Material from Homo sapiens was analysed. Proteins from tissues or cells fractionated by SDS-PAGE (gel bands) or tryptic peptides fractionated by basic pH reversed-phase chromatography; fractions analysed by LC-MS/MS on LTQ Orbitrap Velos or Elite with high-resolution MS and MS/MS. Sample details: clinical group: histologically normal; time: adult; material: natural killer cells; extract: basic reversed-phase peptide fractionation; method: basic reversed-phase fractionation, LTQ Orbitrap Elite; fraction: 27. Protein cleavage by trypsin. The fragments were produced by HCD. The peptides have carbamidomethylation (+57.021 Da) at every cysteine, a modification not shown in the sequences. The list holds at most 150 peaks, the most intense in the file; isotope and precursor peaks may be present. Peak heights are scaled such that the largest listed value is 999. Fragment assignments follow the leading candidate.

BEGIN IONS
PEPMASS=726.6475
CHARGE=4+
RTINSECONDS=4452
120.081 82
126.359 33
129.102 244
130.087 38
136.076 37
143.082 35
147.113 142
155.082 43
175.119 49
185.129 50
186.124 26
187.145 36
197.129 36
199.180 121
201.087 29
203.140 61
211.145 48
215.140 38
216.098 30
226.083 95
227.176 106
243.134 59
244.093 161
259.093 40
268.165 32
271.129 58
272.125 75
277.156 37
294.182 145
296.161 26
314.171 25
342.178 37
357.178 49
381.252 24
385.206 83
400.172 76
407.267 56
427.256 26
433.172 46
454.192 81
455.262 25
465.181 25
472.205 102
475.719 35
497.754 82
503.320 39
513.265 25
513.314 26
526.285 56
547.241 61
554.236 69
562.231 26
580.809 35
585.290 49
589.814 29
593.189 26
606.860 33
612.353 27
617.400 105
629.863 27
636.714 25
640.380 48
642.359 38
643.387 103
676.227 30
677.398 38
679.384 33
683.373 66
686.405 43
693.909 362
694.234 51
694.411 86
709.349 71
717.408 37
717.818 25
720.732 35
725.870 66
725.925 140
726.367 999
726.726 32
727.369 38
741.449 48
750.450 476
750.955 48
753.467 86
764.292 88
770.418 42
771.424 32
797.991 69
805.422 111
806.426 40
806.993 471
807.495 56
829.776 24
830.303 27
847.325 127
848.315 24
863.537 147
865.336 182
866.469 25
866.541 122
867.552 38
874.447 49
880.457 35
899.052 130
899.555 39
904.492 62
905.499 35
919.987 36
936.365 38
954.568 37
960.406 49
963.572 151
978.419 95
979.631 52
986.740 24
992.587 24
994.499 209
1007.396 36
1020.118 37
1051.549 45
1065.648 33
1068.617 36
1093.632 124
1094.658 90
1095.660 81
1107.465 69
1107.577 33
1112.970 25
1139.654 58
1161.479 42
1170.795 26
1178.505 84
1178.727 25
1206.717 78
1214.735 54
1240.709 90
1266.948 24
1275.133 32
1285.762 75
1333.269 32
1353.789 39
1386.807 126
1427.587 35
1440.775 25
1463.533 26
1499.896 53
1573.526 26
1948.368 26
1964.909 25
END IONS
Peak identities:
* 147.113 = y1
* 294.182 = y2
* 407.267 = y3
* 617.400 = y5
* 1214.735 = y10
* 1285.762 = y11
* 643.387 = y11^2
* 1386.807 = y12
* 693.909 = y12^2
* 1499.896 = y13
* 750.450 = y13^2
* 806.993 = y14^2
* 863.537 = y15^2
* 899.052 = y16^2
* 963.572 = y17^2
* 1020.118 = y18^2
* 562.231 = b4
* 764.292 = b6
* 865.336 = b7
* 433.172 = b7^2
* 978.419 = b8
* 1107.465 = b9
* 554.236 = b9^2
* 1178.505 = b10
* 129.102 = y1-H2O
* 130.087 = y1-NH3
* 277.156 = y2-NH3
* 503.320 = y4-NH3
* 741.449 = y13-H2O^2
* 797.991 = y14-H2O^2
* 954.568 = y17-H2O^2
* 847.325 = b7-H2O
* 848.315 = b7-NH3
* 960.406 = b8-H2O
* 1161.479 = b10-NH3
* 185.129 = int. AL
* 187.145 = int. TL-CO
* 197.129 = int. TL-H2O
* 199.180 = int. LL-CO
* 201.087 = int. EA
* 211.145 = int. PL
* 215.140 = int. TL
* 227.176 = int. LL
* 243.134 = int. LE
* 296.161 = int. LEA-H2O
* 314.171 = int. LEA
* 427.256 = int. LEAL
* 120.081 = F immonium
* 694.411 = y12^2 13C
* 750.955 = y13^2 13C
* 807.495 = y14^2 13C
* 899.555 = y16^2 13C
Top candidate: [Carbamyl]-KTCESDTLEALLLTASERPKPLLFK (prob. 0.99)
PTMs: carbamylation on the N-terminus | Theoretical neutral mass: 2902.5474 Da | Precursor error: +4.6 ppm | Protein match: UDP-glucose:glycoprotein glucosyltransferase 1 (UGGT1, Q9NYU2) | Organism: Homo sapiens | Neutral mass: 2902.561 Da | Order not shown by the fragments: K1-E4, S5-D6, S16-K20, P21-L22